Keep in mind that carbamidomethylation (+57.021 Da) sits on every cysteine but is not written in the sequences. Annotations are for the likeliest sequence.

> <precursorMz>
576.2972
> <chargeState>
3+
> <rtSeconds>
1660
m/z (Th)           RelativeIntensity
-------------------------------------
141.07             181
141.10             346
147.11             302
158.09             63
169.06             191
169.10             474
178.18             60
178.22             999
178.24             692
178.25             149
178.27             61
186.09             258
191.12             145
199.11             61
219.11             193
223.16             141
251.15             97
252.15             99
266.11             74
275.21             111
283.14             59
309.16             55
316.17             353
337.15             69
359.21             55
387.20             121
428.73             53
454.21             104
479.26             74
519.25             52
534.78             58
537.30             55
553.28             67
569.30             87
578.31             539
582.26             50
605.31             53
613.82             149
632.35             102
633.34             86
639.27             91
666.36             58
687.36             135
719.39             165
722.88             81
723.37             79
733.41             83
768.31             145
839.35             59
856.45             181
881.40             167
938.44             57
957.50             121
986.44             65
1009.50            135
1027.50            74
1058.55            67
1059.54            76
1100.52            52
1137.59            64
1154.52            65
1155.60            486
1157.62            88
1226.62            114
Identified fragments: {"147.11": "y1+ +K", "275.21": "y2+ +K", "719.39": "y6+", "856.45": "y7+ +H", "428.73": "y7++", "957.50": "y8+ +T", "479.26": "y8++", "1058.55": "y9+ +T", "1155.60": "y10+ +P", "578.31": "y10++", "1226.62": "y11+ +A", "613.82": "y11++", "687.36": "y12++ +F", "722.88": "y13++ +A", "186.09": "b2+ +AN", "283.14": "b3+ +P", "1137.59": "y10-H2O+", "569.30": "y10-H2O++", "605.31": "y11-NH3++", "169.06": "b2-NH3+", "266.11": "b3-NH3+", "337.15": "b4-NH3+", "158.09": "a2+", "316.17": "internal PAF", "387.20": "internal PAFA", "639.27": "internal PTTHSD"}
Call: ANPAFAPTTHSDELKK (confidence 99%)
Calculated monoisotopic mass: 1725.8686 Da; Precursor error: +0.7 ppm; Intensity explained: 42%; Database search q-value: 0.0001; Order taken from the database: A1-N2, S11-L14

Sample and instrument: The sample originates from Arabidopsis thaliana. Sample conditions: strain: Col-0; method: IP-MS, 140 min gradient, Orbitrap. For digestion, trypsin was used. Fragmentation by HCD.